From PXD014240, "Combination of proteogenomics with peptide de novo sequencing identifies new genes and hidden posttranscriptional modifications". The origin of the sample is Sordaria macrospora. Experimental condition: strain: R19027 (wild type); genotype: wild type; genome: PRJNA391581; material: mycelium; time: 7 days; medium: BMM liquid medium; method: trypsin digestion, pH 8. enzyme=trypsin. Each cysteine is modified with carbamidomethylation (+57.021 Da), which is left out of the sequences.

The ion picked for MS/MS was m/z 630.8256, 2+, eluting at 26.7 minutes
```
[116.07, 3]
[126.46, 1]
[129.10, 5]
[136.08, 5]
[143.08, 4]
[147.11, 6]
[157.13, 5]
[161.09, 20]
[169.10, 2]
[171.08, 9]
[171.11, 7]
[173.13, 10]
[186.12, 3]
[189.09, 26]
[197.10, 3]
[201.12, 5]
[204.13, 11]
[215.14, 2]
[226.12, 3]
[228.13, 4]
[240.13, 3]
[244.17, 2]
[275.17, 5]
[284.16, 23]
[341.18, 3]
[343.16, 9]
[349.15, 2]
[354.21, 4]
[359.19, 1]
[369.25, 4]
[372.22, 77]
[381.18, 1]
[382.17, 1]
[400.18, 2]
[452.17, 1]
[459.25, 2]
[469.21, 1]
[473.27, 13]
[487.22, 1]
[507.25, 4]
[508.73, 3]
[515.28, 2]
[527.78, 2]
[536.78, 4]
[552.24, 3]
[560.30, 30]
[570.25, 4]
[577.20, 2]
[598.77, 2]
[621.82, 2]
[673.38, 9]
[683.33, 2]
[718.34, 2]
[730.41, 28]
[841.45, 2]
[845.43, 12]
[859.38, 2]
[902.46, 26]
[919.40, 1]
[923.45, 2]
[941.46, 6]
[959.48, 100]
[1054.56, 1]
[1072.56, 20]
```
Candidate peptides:
1. TSLGGDGLSTPAGK	0.99
Modified residues: none
Molecular formula: C52H89N15O21
Theoretical neutral mass: 1259.6357 Da
Precursor error: +0.7 ppm
Share of listed intensity explained: 88%
Interpreted peaks:
959.48  y11
372.22  y4
560.30  y6
730.41  y8
189.09  b2
902.46  y10
284.16  b3-H2O
1072.56  y12
161.09  a2
473.27  y5
845.43  y9
204.13  y2
173.13  internal SL-CO
343.16  internal LGGD
673.38  y7
171.08  b2-H2O
171.11  internal LG
941.46  y11-H2O
147.11  y1
201.12  internal SL
129.10  y1-H2O
275.17  y3
536.78  y12 2+
354.21  y4-H2O
570.25  b7-H2O
228.13  internal LGG
186.12  y2-H2O
226.12  internal PAG
341.18  b4-H2O
683.33  b8-H2O
527.78  y12-H2O 2+
621.82  prec-H2O 2+
169.10  internal PA
359.19  b4
1054.56  y12-H2O